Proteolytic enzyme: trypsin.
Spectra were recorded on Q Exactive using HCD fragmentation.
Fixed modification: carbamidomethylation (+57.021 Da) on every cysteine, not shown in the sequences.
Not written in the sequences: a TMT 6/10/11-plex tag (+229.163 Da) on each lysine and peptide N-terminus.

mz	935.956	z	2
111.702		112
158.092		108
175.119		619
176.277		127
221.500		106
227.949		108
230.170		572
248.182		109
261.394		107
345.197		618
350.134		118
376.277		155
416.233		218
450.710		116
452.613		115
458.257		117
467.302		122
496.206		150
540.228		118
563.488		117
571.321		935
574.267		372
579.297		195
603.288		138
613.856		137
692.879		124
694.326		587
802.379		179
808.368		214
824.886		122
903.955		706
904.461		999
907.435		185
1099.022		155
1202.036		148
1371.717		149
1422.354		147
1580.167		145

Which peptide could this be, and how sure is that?
DAYDNVTLDM(+15.99)ELAR (confidence 99%)

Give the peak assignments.
y(1): 175.119
b(1): 345.197
b(2): 416.233
b(3): 579.297
b(4): 694.326
b(5): 808.368
b(6): 907.435
y(1)-NH3: 158.092
y(5)-CH4SO: 571.321
p-CH4SO++: 903.955
internal-AYD: 350.134
cleaved tag: 230.170
p-CH4SO++ M+1: 904.461

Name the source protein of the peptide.
Proline dehydrogenase 1, mitochondrial (Prodh, Q9WU79), residues 417 to 430.

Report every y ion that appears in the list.
y1.

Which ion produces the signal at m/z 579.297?
The annotation at m/z 579.297 is b(3), which stands for the first 3 residues (DAY), charge 1+.